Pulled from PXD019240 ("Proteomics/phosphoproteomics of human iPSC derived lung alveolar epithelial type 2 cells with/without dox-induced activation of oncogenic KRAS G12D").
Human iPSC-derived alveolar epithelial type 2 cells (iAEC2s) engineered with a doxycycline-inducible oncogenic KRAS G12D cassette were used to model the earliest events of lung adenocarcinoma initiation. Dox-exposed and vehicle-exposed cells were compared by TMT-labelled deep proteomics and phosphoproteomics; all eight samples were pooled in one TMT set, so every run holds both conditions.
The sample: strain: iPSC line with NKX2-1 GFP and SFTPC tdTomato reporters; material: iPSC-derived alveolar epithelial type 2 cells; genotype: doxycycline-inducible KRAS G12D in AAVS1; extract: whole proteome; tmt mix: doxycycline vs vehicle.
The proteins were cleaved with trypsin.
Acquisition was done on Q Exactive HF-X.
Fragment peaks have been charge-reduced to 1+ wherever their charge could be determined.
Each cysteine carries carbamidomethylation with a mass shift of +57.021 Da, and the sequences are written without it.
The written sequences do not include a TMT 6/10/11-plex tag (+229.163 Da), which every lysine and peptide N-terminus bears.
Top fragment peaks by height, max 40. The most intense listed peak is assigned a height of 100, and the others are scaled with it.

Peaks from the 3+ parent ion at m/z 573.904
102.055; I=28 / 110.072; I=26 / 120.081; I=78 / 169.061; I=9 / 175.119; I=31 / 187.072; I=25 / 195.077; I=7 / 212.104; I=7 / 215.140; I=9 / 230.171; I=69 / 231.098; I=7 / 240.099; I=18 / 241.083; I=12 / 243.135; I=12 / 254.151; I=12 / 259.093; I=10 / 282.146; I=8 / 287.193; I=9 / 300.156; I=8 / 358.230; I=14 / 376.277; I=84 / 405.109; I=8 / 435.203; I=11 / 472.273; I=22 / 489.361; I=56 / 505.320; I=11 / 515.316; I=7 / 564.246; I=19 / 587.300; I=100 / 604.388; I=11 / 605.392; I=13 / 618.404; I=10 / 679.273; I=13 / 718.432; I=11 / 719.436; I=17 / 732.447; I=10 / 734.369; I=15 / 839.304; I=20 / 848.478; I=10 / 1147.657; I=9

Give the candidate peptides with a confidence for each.
GANDFM[Oxidation]CDEMER
Est. probability: 0.99

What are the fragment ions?
m/z 102.06: Imm-E
m/z 120.08: Imm-F
m/z 175.12: y1
m/z 230.17: cleaved tag
m/z 287.19: b1
m/z 358.23: b2
m/z 405.11: internal CDE
m/z 435.20: y3
m/z 472.27: b3
m/z 564.25: y4
m/z 587.30: b4
m/z 679.27: y5
m/z 734.37: b5
m/z 839.30: y6

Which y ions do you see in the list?
y1, y3, y4, y5 and y6.

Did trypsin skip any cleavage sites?
None.

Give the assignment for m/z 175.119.
What appears at m/z 175.119 is y1, namely the last residue (R), charge 1+.

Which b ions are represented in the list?
b1, b2, b3, b4 and b5.